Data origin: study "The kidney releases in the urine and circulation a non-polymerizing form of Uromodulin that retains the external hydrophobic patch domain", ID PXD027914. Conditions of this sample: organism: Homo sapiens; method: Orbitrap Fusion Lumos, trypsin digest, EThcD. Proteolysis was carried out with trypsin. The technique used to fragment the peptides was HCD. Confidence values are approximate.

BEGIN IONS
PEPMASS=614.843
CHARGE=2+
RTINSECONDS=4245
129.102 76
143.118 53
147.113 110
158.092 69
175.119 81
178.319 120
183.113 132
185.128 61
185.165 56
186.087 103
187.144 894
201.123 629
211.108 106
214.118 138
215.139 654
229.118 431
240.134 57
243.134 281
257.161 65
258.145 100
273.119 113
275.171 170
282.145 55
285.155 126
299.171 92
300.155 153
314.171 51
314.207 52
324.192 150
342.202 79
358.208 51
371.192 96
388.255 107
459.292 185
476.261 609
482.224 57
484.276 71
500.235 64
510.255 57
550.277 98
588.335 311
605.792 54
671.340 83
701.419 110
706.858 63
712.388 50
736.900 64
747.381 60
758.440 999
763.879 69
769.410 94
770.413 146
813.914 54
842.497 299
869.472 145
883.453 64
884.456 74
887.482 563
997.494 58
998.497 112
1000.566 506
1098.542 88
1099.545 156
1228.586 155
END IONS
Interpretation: EVLEGIEAIQK - 0.99
Formula: C54H93N13O19 | Explained intensity: 57% | Cleavages seen: 9 of 10 | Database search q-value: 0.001 | Measured neutral mass: 1227.671 Da | Residues the ladder does not order: E1-V2
Fragment ions:
129.102: y1-H2O
147.113: y1
185.128: AI internal
201.123: a2
211.108: b2-H2O
215.139: LE-CO internal
229.118: b2
243.134: LE internal
257.161: y2-H2O
258.145: y2-NH3
275.171: y2
282.145: LEG-H2O internal
300.155: LEG internal
314.171: IEA internal
314.207: a3
324.192: b3-H2O
342.202: b3
371.192: GIEA internal
388.255: y3
459.292: y4
510.255: b5-H2O
588.335: y5
701.419: y6
758.440: y7
869.472: y8-H2O
887.482: y8
1000.566: y9